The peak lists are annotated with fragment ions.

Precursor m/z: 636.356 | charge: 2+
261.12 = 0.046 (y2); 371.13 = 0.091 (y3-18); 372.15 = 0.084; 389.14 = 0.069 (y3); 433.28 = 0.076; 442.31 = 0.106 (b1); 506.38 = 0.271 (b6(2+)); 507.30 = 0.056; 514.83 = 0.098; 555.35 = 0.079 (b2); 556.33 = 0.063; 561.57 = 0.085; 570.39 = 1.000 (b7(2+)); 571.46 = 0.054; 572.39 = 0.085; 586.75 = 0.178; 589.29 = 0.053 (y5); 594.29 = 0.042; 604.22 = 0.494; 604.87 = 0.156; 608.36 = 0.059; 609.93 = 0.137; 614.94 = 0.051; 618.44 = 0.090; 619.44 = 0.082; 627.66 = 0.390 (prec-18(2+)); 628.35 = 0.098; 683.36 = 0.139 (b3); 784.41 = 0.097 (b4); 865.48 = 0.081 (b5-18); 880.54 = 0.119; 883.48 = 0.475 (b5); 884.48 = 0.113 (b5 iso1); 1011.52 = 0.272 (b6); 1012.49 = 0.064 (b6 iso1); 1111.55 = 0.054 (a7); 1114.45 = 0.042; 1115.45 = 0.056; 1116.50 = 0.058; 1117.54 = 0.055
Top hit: (tmtpro)-HLQTVQQN [99%]
Modifications: a TMTpro tag on the N-terminus
Calculated mass: 1270.6954 Da
Explained intensity: 59%
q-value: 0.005
Protein: Kynurenine--oxoglutarate transaminase 3 (KYAT3, Q6YP21)
Organism: Homo sapiens
Order not fixed by the main ion series: none

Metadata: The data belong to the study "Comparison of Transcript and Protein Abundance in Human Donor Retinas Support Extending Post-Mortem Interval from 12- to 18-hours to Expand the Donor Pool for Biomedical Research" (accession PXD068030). Organism(s): Homo sapiens. The study tested whether extending the post-mortem interval from 12 to 18 hours changes transcript and protein abundance in human donor retinas. Paired eyes from 7 donors were used: the right eye retina was preserved at 12 hours and the left eye at 18 hours. Proteins were measured by TMTpro 16-plex quantitative proteomics, with all samples in one multiplex split into high-pH fractions. Conditions of this sample: material: retina (macular punch inferior to fovea); mixed in multiplex: post-mortem interval 12 h and 18 h, 7 donors; fraction: high pH fraction 20% acetonitrile. enzyme=trypsin. The instrument was Orbitrap Eclipse, and the fragmentation method was CID. Fragment masses are of low resolution, good to about 0.5 m/z.